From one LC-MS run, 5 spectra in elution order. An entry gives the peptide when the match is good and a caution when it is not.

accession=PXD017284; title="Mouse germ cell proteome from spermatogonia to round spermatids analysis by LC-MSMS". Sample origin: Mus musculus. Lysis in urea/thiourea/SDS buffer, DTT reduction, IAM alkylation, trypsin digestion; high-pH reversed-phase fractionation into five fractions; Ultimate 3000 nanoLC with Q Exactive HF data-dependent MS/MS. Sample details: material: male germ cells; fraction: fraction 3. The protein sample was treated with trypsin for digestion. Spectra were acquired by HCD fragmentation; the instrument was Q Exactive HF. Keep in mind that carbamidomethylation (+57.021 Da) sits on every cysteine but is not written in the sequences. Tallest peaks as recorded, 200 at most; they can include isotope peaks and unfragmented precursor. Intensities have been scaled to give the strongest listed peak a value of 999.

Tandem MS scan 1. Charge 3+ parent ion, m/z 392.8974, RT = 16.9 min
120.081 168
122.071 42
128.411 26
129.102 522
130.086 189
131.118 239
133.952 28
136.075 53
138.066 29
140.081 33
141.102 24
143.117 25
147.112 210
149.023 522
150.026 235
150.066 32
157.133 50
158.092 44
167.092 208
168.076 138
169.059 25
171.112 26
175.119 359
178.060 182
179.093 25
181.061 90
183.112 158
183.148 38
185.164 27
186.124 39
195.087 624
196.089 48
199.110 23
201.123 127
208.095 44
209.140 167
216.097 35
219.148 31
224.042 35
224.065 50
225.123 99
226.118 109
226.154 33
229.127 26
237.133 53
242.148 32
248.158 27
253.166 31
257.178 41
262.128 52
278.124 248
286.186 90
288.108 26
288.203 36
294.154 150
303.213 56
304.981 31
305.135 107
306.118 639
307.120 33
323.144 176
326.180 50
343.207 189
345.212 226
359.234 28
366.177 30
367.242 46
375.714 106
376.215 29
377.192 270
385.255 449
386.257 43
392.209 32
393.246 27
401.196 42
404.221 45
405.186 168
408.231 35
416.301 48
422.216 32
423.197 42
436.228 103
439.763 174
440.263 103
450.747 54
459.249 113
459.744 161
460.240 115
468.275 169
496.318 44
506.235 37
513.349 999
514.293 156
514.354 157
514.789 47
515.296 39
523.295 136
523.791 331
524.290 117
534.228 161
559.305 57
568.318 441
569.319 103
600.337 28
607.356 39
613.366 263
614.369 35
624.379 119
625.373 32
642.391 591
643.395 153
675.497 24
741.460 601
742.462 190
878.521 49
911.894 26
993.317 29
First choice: LQGHVEPLRK (99%)
Calculated mass: 1175.6775 Da
Cleavages seen: 8 of 9
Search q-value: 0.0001
Species: Mus musculus
Peak identities: y1-H2O at 129.102 | y1-NH3 at 130.086 | y1 at 147.112 | b2-NH3 at 225.123 | b2 at 242.148 | y4²⁺ at 257.178 | y2-NH3 at 286.186 | internal-GHV at 294.154 | y2 at 303.213 | internal-QGH at 323.144 | internal-HVE at 366.177 | internal-PLR at 367.242 | a4 at 408.231 | y3 at 416.301 | internal-QGHV at 422.216 | internal-GHVE at 423.197 | b4 at 436.228 | y7²⁺ at 439.763 | y7²⁺+i at 440.263 | y8²⁺ at 468.275 | y4-NH3 at 496.318 | y4 at 513.349 | y4+i at 514.354 | y9-H2O²⁺ at 523.295 | y9-NH3²⁺ at 523.791 | y9-NH3²⁺+i at 524.290 | y5-H2O at 624.379 | y5 at 642.391 | y5+i at 643.395 | y6 at 741.460 | y6+i at 742.462 | y7 at 878.521

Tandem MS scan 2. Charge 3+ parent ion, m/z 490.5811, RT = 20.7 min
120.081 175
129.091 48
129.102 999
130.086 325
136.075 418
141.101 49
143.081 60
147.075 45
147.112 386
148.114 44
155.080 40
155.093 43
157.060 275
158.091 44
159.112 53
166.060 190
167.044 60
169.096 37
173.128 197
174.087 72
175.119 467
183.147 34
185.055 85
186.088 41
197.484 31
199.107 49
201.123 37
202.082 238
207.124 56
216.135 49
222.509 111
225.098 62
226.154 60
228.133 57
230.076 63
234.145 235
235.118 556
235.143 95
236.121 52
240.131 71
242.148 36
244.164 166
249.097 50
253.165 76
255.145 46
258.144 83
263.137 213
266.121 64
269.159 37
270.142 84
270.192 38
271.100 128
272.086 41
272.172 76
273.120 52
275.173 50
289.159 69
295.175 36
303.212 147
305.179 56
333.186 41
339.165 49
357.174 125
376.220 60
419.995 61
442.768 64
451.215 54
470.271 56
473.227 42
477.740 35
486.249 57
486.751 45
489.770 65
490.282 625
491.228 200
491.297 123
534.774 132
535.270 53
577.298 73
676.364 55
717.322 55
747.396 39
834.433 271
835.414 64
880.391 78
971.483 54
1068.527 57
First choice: SNSLPHSAVSNAASK (99%)
Calculated mass: 1468.7270 Da
Cleavages seen: 11 of 14
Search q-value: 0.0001
Peak identities: y1-H2O at 129.102 | y1-NH3 at 130.086 | y1 at 147.112 | y1+i at 148.114 | a2 at 174.087 | b2-NH3 at 185.055 | b2 at 202.082 | y2-H2O at 216.135 | y2 at 234.145 | internal-SAV at 258.144 | b3-H2O at 271.100 | b3-NH3 at 272.086 | internal-SNA at 273.120 | y3 at 305.179 | y4 at 376.220 | y5-NH3 at 473.227 | y10-NH3²⁺ at 477.740 | y10²⁺ at 486.249 | y10²⁺+i at 486.751 | y11²⁺ at 534.774 | y6 at 577.298 | y7 at 676.364 | y8 at 747.396 | y9 at 834.433 | y10 at 971.483 | y11 at 1068.527

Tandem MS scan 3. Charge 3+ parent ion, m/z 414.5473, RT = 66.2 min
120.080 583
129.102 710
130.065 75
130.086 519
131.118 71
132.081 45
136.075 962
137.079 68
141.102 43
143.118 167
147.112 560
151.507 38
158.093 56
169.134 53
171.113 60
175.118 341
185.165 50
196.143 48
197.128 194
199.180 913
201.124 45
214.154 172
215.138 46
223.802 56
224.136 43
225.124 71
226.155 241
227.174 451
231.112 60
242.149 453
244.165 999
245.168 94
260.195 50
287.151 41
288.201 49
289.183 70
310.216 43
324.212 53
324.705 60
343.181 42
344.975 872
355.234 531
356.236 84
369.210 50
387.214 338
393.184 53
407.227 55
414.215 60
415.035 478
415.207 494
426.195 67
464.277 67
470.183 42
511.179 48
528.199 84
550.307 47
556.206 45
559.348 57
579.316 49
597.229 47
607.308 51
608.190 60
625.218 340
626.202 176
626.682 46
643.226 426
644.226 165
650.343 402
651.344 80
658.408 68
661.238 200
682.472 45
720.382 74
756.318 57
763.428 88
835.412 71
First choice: unidentified

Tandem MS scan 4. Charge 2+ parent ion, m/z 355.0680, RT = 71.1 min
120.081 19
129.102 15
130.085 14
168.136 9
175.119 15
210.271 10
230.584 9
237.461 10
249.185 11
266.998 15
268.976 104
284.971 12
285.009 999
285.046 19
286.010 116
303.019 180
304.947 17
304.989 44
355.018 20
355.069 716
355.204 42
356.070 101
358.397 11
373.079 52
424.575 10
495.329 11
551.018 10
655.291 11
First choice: none found

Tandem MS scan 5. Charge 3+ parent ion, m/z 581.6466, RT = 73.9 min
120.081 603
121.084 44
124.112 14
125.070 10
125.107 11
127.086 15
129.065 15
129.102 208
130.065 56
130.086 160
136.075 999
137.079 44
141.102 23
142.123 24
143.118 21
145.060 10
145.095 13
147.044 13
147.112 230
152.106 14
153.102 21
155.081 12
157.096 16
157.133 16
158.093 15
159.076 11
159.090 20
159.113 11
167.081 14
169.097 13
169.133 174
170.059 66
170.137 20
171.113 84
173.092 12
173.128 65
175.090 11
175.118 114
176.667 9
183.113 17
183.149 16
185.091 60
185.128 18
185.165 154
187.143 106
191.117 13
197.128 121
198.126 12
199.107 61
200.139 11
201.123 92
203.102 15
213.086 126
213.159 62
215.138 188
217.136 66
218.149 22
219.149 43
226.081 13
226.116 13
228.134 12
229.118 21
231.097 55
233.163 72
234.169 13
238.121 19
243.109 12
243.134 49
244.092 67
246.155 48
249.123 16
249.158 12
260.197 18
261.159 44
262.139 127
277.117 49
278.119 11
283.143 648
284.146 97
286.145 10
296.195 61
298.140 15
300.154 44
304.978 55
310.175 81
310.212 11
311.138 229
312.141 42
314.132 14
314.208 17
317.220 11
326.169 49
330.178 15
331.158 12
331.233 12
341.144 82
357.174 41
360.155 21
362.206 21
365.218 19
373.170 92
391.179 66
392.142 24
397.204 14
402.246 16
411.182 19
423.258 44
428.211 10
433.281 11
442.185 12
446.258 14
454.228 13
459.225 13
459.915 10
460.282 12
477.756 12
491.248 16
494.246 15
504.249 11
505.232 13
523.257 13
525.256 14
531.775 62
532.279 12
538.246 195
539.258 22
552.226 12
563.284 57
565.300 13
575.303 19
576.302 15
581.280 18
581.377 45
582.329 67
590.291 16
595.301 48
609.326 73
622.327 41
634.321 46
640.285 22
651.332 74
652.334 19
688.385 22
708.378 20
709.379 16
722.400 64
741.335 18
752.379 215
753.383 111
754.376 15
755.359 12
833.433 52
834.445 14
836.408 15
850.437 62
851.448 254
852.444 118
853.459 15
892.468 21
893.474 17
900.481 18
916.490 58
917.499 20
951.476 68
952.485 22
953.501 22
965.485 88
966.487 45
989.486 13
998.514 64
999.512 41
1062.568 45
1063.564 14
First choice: LTELFSVHQIDELAK (80%)
Peak identities: immonium F at 120.081 | immonium F+i at 121.084 | y1-H2O at 129.102 | y1-NH3 at 130.086 | y1 at 147.112 | a2 at 187.143 | b2-H2O at 197.128 | y2-H2O at 200.139 | y2-NH3 at 201.123 | b2 at 215.138 | y2 at 218.149 | y3-NH3 at 314.208 | b3-H2O at 326.169 | y3 at 331.233 | internal-QID at 357.174 | internal-TELF at 491.248 | y5 at 575.303 | y5+i at 576.302 | y6 at 688.385 | y8 at 953.501
Looks chimeric with: YFVTLFEDK, 2+, precursor 581.29. Ions: y2 at 262.139 | b2 at 311.138 | y3 at 391.179 | y4 at 538.246 | y5 at 651.332 | y6 at 752.379 | y7 at 851.448 | y8 at 998.514